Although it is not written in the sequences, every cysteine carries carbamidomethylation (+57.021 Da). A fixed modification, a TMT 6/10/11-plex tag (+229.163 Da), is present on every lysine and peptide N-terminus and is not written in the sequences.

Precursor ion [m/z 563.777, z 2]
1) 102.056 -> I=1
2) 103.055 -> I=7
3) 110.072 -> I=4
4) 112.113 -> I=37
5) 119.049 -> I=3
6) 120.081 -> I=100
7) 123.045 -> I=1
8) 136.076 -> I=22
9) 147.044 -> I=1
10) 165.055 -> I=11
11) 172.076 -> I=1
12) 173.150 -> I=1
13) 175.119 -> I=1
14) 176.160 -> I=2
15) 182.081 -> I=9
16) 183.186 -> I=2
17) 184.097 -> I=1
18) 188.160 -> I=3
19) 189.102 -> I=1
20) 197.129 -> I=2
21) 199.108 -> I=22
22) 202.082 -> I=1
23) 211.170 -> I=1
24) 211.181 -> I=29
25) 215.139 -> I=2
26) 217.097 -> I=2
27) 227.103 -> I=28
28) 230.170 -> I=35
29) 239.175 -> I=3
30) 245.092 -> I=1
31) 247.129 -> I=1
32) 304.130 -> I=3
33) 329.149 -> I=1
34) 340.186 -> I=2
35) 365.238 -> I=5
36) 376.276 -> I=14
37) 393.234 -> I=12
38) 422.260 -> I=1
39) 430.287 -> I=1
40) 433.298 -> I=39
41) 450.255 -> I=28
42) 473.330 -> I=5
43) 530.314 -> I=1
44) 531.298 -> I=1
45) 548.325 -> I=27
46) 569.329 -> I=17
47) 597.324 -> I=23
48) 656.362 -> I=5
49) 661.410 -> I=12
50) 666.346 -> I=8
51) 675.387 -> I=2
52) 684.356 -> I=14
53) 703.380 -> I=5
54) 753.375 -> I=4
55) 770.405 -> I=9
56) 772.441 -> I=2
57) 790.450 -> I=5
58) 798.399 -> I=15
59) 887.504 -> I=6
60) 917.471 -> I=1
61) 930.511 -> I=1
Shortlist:
* YGFSNFY (confidence 0.99)
Modifications: only the fixed ones
Explained intensity: 50%
Bonds covered: 6 of 6
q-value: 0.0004
Protein's organism: Mus musculus
Identified fragments: Imm-F at 120.081; Imm-Y at 136.076; y1 at 182.081; internal SN at 202.082; whole tag at 230.170; y2 at 329.149; a1 at 365.238; b1 at 393.234; a2 at 422.260; b2 at 450.255; a3 at 569.329; b3 at 597.324; a4 at 656.362; b4-H2O at 666.346; b4 at 684.356; a5 at 770.405; b5 at 798.399

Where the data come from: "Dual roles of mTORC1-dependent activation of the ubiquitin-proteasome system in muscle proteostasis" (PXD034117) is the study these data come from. organism=Mus musculus. Recorded for this sample: material: skeletal muscle. Digested with trypsin. MS/MS acquired on Q Exactive HF.